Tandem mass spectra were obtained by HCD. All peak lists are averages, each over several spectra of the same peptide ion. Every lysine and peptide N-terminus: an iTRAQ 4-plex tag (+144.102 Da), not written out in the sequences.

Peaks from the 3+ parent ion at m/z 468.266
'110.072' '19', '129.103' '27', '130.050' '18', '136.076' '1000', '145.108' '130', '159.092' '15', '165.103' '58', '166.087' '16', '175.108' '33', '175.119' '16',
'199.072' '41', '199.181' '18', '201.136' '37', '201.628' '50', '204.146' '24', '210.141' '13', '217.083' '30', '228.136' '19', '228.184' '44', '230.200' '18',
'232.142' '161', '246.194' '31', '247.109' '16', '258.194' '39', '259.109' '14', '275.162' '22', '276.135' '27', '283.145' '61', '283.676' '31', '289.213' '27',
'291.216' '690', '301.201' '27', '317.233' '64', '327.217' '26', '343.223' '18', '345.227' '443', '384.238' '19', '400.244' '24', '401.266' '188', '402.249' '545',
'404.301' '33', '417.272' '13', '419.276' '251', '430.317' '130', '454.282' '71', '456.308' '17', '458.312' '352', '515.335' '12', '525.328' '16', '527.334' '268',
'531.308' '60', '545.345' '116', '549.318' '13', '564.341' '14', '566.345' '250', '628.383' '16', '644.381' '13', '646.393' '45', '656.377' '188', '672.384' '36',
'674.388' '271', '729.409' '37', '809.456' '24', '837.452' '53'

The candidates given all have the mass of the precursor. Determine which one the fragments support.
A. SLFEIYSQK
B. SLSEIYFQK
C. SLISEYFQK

SLISEYFQK, labeled C. Matching the b and y ions to the spectrum gives 5 for A, 10 for B and 12 for C.

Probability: 0.99
Fragment annotation: 136.08 imm(Y), 291.22 y(1), 402.25 y(2)-17, 345.23 b(2), 458.31 b(3), 674.39 b(5), 527.33 b(4)-18, 419.28 y(2), 566.35 y(3), 656.38 b(5)-18, 401.27 y(2)-18, 232.14 b(1), 430.32 a(3), 145.11 tag ion, 545.35 b(4), 317.23 a(2), 837.45 b(6), 201.63 y(2)-17(2+), 646.39 a(5), 199.07 internal SE-18, 729.41 y(4), 283.68 y(3)(2+), 217.08 internal SE, 276.14 internal FQ, 327.22 b(2)-18, 809.46 a(6), 204.15 a(1), 275.16 y(3)-17(2+), 549.32 y(3)-17, 210.14 y(2)(2+)